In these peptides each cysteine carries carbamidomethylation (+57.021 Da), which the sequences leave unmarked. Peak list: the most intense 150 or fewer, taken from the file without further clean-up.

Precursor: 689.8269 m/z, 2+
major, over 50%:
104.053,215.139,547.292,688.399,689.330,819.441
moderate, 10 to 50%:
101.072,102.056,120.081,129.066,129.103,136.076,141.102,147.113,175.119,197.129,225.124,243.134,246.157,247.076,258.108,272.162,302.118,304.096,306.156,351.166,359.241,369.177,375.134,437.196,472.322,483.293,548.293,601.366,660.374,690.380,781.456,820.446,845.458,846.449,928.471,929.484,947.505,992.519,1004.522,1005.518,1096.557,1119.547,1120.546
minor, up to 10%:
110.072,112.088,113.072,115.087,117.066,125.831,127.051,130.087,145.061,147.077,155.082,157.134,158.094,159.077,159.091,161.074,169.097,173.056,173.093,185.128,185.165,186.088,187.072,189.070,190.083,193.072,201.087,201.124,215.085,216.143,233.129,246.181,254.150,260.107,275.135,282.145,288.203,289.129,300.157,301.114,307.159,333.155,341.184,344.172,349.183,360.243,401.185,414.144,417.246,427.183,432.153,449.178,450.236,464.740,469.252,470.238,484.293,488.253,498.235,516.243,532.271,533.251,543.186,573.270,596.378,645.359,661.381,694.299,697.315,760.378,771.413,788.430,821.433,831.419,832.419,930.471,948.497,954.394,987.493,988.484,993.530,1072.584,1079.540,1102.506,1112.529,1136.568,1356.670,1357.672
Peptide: AGMDGQMSELLAR
Estimated confidence: secure
Alternative assignments: none in contention
PTMs: none | Precursor mass error: +0.9 ppm | Matched intensity: 32% | Bonds covered: 10 of 12 | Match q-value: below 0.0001 | Protein: GfdT (Pden_2353, A1B4J9) | Species: Paracoccus denitrificans | Residues whose order the peaks leave open: A1-G2, M7-S8
Peak assignments: 101.072 [a2] | 102.056 [Imm-E] | 104.053 [Imm-M] | 112.088 [Imm-R-NH3] | 129.066 [b2] | 158.094 [y1-NH3] | 175.119 [y1] | 246.157 [y2] | 260.107 [b3] | 301.114 [internal DGQ] | 304.096 [internal GMD] | 359.241 [y3] | 360.243 [y3 iso1] | 375.134 [b4] | 414.144 [b5-H2O] | 432.153 [b5] | 472.322 [y4] | 543.186 [b6-NH3] | 601.366 [y5] | 819.441 [y7] | 820.446 [y7 iso1] | 930.471 [y8-NH3] | 947.505 [y8] | 987.493 [y9-NH3] | 1004.522 [y9] | 1005.518 [y9 iso1] | 1119.547 [y10] | 1120.546 [y10 iso1]
Probable co-eluting peptide: ELGSFGQIPGM(+15.99)VK, charge 2, m/z 689.86; its peaks: 147.113 [y1] | 243.134 [b2] | 246.181 [y2] | 300.157 [b3] | 450.236 [y4] | 547.292 [y5] | 660.374 [y6] | 788.430 [y7] | 832.419 [b8] | 845.458 [y8] | 992.519 [y9]

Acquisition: This one is from Paracoccus denitrificans PD1222. Conditions of this sample: strain: PD1222; material: cells; time: mid-exponential phase; extract: SDS lysate, tryptic peptides (SP3). The proteins underwent trypsin digestion. Spectra from Q Exactive.